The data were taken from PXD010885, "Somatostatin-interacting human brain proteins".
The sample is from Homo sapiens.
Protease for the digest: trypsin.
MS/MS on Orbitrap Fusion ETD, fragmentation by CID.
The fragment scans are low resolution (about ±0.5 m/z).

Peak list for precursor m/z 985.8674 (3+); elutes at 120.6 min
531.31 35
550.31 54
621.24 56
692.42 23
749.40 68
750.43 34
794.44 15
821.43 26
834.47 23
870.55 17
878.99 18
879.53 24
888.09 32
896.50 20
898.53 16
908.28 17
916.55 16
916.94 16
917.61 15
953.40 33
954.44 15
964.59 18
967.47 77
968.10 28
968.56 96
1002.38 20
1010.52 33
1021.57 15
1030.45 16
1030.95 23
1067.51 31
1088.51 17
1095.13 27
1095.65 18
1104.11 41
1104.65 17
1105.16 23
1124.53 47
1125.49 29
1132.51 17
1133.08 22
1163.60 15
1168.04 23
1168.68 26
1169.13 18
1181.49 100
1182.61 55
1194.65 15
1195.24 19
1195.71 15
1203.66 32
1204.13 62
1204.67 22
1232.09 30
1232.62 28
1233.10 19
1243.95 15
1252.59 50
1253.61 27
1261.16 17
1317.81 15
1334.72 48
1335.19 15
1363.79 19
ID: SLVGLGGTK[iTRAQ8plex]SISISVAGGGGGFGAAGGFGGR [firm, 99%]
Modified residues: an iTRAQ 8-plex tag on K9; Theoretical neutral mass: 2954.5881 Da; Mass error: -2.6 ppm; Bonds covered: 16 of 30; Organism: Homo sapiens; Measured neutral mass: 2954.580 Da; Stretches of unproven order: S1-L5, G6-I11, S12-V15, G29-R31
Explained peaks:
- 550.31: y6
- 621.24: y7
- 692.42: y8
- 749.40: y9
- 896.50: y10
- 953.40: y11
- 1010.52: y12
- 1067.51: y13
- 1124.53: y14
- 1181.49: y15
- 1252.59: y16
- 1243.95: y26 2+
- 1317.81: b11
- 888.09: b16 2+
- 916.55: b17 2+
- 1002.38: b20 2+
- 1104.11: b22 2+
- 1204.13: b25 2+
- 1232.09: b26 2+
- 1261.16: b27 2+
- 1334.72: b28 2+
- 878.99: b16-H2O 2+
- 964.59: b19-H2O 2+
- 1021.57: b21-H2O 2+
- 1095.13: b22-H2O 2+
- 1194.65: b25-H2O 2+
- 750.43: y9 13C
- 954.44: y11 13C
- 1125.49: y14 13C
- 1182.61: y15 13C
- 1253.61: y16 13C